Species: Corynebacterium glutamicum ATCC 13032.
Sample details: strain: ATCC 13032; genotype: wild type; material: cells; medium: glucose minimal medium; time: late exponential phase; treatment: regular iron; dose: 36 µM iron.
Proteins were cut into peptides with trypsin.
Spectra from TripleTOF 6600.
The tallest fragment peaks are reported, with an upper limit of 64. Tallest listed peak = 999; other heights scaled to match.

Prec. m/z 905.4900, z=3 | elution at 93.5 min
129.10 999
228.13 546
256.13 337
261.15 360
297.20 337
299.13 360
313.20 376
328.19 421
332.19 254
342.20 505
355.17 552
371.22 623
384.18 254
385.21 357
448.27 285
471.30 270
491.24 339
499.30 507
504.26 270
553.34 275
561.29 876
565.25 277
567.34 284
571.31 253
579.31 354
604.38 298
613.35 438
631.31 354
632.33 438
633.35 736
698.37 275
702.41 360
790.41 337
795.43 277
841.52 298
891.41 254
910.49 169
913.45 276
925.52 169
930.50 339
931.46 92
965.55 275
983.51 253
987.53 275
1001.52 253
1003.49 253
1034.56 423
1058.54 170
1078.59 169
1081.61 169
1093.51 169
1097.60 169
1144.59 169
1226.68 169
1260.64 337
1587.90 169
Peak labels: 228.13 int(AGV); 371.22 b3; 504.26 y4; 561.29 y5; 579.31 b5-H2O; 631.31 int(PESVFA); 632.33 y6; 790.41 y8; 913.45 b8-NH3; 930.50 b8; 983.51 b9-H2O; 1001.52 b9; 1097.60 b10-NH3; 1260.64 y14
Top hit: EKLPESVFALLAGVAGVGSVSAAGDEIK 90%
PTMs: none
Formula: C121H200N30O40
Mass error: -2.1 ppm
Cleavages seen: 8 of 27
Protein: 3-oxoacyl-(Acyl-carrier-protein) synthase (Cgl0836, Q8NS46)
Residues: 949-976
Measured neutral mass: 2713.448 Da